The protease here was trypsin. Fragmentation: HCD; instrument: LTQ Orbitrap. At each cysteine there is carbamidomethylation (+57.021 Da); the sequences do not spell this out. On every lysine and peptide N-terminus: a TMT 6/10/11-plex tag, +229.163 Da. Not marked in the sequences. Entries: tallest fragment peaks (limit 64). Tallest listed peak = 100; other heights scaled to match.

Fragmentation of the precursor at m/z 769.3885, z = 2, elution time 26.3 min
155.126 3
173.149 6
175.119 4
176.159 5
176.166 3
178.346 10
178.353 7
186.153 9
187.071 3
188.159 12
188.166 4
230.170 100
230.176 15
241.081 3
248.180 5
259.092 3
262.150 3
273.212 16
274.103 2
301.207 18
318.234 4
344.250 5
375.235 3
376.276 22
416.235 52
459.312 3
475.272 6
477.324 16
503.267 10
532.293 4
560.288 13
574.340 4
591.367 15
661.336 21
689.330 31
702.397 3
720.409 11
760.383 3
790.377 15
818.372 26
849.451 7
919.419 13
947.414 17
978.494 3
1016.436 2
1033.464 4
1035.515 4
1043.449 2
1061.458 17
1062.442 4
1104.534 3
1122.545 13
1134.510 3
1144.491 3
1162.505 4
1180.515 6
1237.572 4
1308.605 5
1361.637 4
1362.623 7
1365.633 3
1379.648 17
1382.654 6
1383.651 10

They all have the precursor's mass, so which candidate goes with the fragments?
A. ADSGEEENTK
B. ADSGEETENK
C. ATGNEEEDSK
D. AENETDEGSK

A. How many b and y ions match? 18 for A, 15 for B, 4 for C and 4 for D.

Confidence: firm, 99%
Matched peaks:
* 187.071 = internal-GE
* 230.170 = tag ion
* 241.081 = internal-EE-H2O
* 259.092 = internal-EE
* 273.212 = a1+
* 274.103 = internal-SGE
* 301.207 = b1+
* 376.276 = y1+
* 416.235 = b2+
* 459.312 = y2-H2O+
* 475.272 = a3+
* 477.324 = y2+
* 503.267 = b3+
* 532.293 = a4+
* 560.288 = b4+
* 574.340 = y3-NH3+
* 591.367 = y3+
* 661.336 = a5+
* 689.330 = b5+
* 702.397 = y4-H2O+
* 720.409 = y4+
* 760.383 = prec-H2O++
* 790.377 = a6+
* 818.372 = b6+
* 849.451 = y5+
* 919.419 = a7+
* 947.414 = b7+
* 978.494 = y6+
* 1033.464 = a8+
* 1035.515 = y7+
* 1043.449 = b8-H2O+
* 1061.458 = b8+
* 1104.534 = y8-H2O+
* 1122.545 = y8+
* 1134.510 = a9+
* 1144.491 = b9-H2O+
* 1162.505 = b9+
* 1237.572 = y9+